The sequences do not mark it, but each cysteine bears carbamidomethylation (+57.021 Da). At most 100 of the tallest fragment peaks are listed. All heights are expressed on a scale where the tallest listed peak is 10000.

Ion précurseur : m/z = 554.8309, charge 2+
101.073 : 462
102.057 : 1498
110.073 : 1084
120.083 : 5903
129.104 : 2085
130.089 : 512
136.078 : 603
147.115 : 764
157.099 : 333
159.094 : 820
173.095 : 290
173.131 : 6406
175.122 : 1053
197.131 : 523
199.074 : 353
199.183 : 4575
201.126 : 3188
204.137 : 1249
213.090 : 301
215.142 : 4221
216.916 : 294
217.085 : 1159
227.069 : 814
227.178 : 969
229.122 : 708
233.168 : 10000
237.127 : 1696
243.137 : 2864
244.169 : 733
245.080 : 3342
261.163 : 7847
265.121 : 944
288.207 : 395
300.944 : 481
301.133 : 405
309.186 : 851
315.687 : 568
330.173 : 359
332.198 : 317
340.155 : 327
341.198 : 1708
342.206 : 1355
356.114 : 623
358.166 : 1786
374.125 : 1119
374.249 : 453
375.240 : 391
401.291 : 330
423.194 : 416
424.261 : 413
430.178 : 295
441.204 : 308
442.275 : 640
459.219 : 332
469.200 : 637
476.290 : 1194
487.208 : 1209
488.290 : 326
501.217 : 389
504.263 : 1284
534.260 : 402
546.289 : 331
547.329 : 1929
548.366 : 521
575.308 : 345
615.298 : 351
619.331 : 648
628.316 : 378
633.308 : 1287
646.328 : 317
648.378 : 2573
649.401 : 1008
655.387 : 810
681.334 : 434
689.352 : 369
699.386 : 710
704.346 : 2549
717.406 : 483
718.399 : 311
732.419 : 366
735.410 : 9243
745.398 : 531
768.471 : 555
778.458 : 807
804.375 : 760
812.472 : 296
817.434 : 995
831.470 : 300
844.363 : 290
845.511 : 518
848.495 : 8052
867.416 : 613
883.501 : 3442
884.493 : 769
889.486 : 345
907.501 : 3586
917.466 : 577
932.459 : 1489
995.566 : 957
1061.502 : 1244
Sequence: LFISTATISR
Confidence: high, 99%
Modified residues: none
Formula: C50H85N13O15
Calculated monoisotopic mass: 1107.6288 Da
Bond coverage: 8 of 9
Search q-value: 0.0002
Labelled peaks:
  120.083 immonium F
  175.122 y1
  233.168 a2
  261.163 b2
  315.687 y6-H2O++
  374.249 b3
  375.240 y3
  476.290 y4
  547.329 y5
  648.378 y6
  717.406 y7-H2O
  735.410 y7
  831.470 y8-NH3
  848.495 y8
  995.566 y9
Apparently also in the isolation window: IEDELEDLAEYHGK (3+, m/z 554.27): y1 147.115, y2 204.137, b2 243.137, y3 341.198, b3 358.166, b4 487.208, y4 504.263, y5 633.308, y6 704.346, y7 817.434, y8 932.459, y9 1061.502

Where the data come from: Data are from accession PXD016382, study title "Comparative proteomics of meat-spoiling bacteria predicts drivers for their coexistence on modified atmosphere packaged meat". Sample conditions: material: bacterial cells; medium: meat simulation medium; time: exponential growth phase. The proteins underwent trypsin digestion. MS instrument: Q Exactive HF-X | fragmentation: HCD.